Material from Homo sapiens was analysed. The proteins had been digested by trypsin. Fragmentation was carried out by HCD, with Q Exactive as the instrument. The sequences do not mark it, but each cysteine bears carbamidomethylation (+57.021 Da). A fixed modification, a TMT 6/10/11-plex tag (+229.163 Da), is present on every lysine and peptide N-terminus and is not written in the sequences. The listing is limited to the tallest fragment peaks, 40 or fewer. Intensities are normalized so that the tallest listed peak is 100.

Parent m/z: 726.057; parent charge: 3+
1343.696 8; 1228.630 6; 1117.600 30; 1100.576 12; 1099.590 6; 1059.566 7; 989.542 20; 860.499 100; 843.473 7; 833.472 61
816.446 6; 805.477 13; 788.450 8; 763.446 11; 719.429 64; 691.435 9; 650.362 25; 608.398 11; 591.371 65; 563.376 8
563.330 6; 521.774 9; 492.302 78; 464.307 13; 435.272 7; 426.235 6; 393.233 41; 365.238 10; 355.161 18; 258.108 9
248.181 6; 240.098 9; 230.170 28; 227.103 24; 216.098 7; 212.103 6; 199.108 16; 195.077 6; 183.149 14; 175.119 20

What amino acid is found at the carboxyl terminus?
Arginine, i.e. R.

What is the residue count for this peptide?
It has 16 residues.

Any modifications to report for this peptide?
No, none to report.

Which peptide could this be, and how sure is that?
YVVQNPEQEPLSQFLR [very high]

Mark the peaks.
175.119  y1
435.272  y3
563.330  y4
650.362  y5
763.446  y6
860.499  y7
989.542  y8
1117.600  y9
1343.696  y11
393.233  b1
492.302  b2
591.371  b3
719.429  b4
833.472  b5
1059.566  b7
843.473  y7-NH3
1099.590  y9-H2O
1100.576  y9-NH3
1228.630  y10-H2O
816.446  b5-NH3
365.238  a1
464.307  a2
563.376  a3
691.435  a4
805.477  a5
199.108  internal-PE-CO
212.103  internal-NP
216.098  internal-SQ
227.103  internal-PE
240.098  internal-EQ-H2O
258.108  internal-EQ
355.161  internal-PEQ
426.235  internal-PLSQ
230.170  whole tag

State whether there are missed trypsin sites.
None were missed.

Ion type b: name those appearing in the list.
b1, b2, b3, b4, b5 and b7.